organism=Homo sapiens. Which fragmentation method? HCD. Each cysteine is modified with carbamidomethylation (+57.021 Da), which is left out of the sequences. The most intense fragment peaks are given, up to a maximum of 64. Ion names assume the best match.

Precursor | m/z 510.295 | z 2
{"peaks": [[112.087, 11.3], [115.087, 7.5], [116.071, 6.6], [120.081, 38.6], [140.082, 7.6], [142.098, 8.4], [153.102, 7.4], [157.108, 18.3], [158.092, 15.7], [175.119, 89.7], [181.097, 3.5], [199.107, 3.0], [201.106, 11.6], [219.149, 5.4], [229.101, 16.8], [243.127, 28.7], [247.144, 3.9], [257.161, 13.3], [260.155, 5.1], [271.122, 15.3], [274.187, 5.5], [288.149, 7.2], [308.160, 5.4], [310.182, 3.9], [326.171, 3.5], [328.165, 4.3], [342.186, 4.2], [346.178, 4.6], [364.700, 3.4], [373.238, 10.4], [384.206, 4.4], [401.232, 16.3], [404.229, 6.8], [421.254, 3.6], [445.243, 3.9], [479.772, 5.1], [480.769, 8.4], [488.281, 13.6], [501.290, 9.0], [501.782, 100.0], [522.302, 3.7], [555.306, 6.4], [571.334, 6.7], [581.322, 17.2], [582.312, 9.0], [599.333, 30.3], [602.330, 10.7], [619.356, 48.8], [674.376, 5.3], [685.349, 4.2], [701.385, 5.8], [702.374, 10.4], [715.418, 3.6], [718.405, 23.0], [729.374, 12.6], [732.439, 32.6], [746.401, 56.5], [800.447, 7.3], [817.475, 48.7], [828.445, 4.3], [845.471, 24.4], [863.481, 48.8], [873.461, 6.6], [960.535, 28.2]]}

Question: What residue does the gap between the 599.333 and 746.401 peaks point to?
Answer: The gap comes to 147.068. The residue that fits is phenylalanine (F), residue mass 147.068.

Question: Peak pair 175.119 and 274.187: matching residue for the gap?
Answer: The match is valine (V): gap 99.068, residue mass 99.068.

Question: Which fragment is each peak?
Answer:
175.12 → y(1) +R
274.19 → y(2) +V
421.25 → y(3) +F
522.30 → y(4) +T
619.36 → y(5) +P
310.18 → y(5)^2+
732.44 → y(6) +L
863.48 → y(7) +M
288.15 → b(2) +RM
401.23 → b(3) +L
599.33 → b(5) +PT
746.40 → b(6) +F
845.47 → b(7) +V
157.11 → y(1)-H2O
158.09 → y(1)-NH3
257.16 → y(2)-NH3
404.23 → y(3)-NH3
602.33 → y(5)-NH3
715.42 → y(6)-NH3
271.12 → b(2)-NH3
384.21 → b(3)-NH3
581.32 → b(5)-H2O
582.31 → b(5)-NH3
729.37 → b(6)-NH3
364.70 → b(6)-H2O^2+
828.45 → b(7)-NH3
260.16 → a(2)
373.24 → a(3)
571.33 → a(5)
718.41 → a(6)
817.48 → a(7)
501.29 → precursor-H2O^2+
501.78 → precursor-NH3^2+
181.10 → int(PT-H2O)
199.11 → int(PT)
219.15 → int(FV-CO)
247.14 → int(FV)
328.17 → int(PTF-H2O)
342.19 → int(MLP)
346.18 → int(PTF)
445.24 → int(PTFV)
112.09 → imm. R-NH3
120.08 → imm. F

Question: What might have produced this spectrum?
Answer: RMLPTFVR
Assignment confidence: confident

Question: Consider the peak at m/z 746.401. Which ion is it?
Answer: The signal at m/z 746.401 is annotated b(6): the first 6 residues (RMLPTF), charge 1+.

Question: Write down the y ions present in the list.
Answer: y1, y2, y3, y4, y5, y6 and y7.